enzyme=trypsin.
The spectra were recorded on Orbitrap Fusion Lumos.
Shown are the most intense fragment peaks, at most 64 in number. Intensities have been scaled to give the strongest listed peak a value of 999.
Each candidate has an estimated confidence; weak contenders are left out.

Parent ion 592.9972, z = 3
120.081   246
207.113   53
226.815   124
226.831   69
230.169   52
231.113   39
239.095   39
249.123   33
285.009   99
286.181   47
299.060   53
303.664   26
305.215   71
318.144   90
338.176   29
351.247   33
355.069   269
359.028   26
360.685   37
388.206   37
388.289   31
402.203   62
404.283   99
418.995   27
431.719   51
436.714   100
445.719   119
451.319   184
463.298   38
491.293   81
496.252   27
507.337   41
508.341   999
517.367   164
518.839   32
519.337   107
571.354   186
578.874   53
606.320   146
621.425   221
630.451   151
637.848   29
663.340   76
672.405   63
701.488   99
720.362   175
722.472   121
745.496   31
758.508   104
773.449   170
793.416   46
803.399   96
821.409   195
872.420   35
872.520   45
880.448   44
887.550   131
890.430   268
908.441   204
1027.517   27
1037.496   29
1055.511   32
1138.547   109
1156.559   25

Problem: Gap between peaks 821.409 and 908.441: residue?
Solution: A gap of 87.032 fits serine (S), residue mass 87.032.

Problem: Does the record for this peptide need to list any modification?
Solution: Yes, namely a TMTpro tag on the N-terminus, deamidation on N2 and a TMTpro tag on K11.

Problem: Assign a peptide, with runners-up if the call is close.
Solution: (tmtpro)-WN(deam)GGTSFTLGK(tmtpro)
Match confidence: secure

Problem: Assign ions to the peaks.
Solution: immonium F 120.08, internal FT-H2O 231.11, internal FT 249.12, intact tag 305.22, y1 451.32, a1 463.30, b1 491.29, y2 508.34, b2 606.32, y3 621.43, b3 663.34, b4 720.36, y4 722.47, a5 793.42, b5-H2O 803.40, b5 821.41, a6 880.45, b6-H2O 890.43, b6 908.44, a7 1027.52, b7-H2O 1037.50, b7 1055.51, b8-H2O 1138.55, b8 1156.56